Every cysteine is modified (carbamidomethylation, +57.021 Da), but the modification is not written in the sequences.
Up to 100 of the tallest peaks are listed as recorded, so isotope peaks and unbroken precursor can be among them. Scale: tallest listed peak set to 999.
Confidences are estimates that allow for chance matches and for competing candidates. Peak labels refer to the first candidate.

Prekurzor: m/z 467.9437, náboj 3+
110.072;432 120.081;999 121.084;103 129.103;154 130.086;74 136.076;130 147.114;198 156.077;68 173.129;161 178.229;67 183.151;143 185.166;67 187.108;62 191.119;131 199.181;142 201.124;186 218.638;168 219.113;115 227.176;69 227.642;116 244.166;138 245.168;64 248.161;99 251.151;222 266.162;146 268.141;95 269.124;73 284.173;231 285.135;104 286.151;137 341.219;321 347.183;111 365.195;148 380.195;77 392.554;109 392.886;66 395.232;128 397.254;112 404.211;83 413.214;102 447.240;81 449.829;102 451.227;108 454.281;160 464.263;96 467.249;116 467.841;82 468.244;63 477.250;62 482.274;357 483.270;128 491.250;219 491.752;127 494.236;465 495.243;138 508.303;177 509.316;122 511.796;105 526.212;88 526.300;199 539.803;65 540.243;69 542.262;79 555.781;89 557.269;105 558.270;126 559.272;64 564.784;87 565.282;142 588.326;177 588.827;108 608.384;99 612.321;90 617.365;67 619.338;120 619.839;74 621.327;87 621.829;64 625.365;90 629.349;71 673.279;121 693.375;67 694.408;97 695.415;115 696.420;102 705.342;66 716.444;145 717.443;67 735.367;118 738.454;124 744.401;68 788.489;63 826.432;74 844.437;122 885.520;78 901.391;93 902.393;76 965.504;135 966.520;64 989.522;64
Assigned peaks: 147.114 = y(1) +K, 965.504 = y(7), 539.803 = y(8)²⁺ +L, 588.326 = y(9)²⁺ +P, 392.554 = y(9)³⁺, 227.176 = b(2) +LL, 694.408 = b(6), 129.103 = y(1)-H2O, 130.086 = y(1)-NH3, 199.181 = a(2), 136.076 = imm Y, 392.886 = y(9)³⁺+i, 588.827 = y(9)²⁺+i
Top hit: LLPLQEEIYRK, 0.90
Chemical formula: C65H108N16O18
Precursor mass error: +4.6 ppm
Intensity explained: 12%
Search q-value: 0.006
Protein: DNA excision repair protein ERCC-6-like (Ercc6l, Q8BHK9)
Species: Mus musculus

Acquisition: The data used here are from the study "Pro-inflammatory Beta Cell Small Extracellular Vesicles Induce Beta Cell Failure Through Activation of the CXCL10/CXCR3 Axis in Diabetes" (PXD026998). Source species: Mus musculus. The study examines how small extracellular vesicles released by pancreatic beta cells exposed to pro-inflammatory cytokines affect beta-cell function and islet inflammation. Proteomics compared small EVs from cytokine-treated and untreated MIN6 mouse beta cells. Experimental condition: strain: MIN6; material: small extracellular vesicles from beta cells; treatment: pro-inflammatory cytokines. Proteins were digested with trypsin. Instrument: Orbitrap Fusion Lumos; fragmentation: HCD.